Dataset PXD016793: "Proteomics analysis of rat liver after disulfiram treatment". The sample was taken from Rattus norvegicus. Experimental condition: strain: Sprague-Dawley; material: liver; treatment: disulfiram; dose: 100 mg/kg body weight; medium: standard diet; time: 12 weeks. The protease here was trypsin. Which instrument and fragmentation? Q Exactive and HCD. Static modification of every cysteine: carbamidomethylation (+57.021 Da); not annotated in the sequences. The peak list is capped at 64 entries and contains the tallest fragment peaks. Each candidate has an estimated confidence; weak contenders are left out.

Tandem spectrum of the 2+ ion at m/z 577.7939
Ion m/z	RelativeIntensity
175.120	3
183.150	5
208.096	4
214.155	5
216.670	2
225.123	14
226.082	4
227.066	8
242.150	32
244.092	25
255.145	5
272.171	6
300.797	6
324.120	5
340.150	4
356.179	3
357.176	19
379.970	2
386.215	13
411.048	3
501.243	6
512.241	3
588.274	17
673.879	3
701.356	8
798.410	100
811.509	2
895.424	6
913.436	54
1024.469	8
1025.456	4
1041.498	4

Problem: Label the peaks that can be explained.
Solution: 175.120 y1, 214.155 a2, 225.123 b2-NH3, 242.150 b2, 244.092 int. QD, 255.145 y2-NH3, 272.171 y2, 340.150 b3-NH3, 357.176 b3, 386.215 y3, 501.243 y4, 512.241 y9-H2O^2, 588.274 y5, 701.356 y6, 798.410 y7, 895.424 y8-H2O, 913.436 y8, 1024.469 y9-NH3, 1041.498 y9

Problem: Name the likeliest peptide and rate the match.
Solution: IQDPLSDNPR
ID confidence: 0.99

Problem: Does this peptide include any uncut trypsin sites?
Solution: Zero.

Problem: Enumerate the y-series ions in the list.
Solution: y1, y2, y3, y4, y5, y6, y7, y8 and y9.